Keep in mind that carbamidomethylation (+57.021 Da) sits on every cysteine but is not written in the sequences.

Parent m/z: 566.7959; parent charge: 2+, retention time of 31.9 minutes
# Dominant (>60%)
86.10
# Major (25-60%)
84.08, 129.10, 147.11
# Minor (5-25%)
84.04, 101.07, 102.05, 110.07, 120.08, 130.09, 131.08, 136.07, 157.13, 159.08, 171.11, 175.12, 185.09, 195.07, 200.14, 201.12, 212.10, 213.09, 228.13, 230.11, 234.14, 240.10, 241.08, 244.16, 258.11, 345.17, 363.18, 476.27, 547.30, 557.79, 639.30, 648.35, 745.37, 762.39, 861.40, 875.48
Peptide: QEINTALESK
Assignment confidence: 99%
Other possibilities: none found
Calculated mass: 1131.5772 Da
Error: +0.1 ppm
Bonds covered: 8 of 9
Observed mass: 1131.577 Da
Order taken from the database: Q1-E2
Fragment assignments: imm E-H2O at 84.04, imm K-NH3 at 84.08, imm L/I at 86.10, a1 at 101.07, imm E at 102.05, y1-H2O at 129.10, y1-NH3 at 130.09, y1 at 147.11, internal-IN-CO at 200.14, internal-IN at 228.13, a2 at 230.11, y2 at 234.14, b2-H2O at 240.10, b2-NH3 at 241.08, b2 at 258.11, y3-H2O at 345.17, y3 at 363.18, y4 at 476.27, y5 at 547.30, precursor-H2O^2 at 557.79, b6-H2O at 639.30, y6 at 648.35, y7-NH3 at 745.37, y7 at 762.39, y8 at 875.48

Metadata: Sampled organism(s): Sparus aurata. Conditions of this sample: material: skin mucus; treatment: hypoxia. For digestion, trypsin was used. The mass spectrometer used for acquisition was Q Exactive.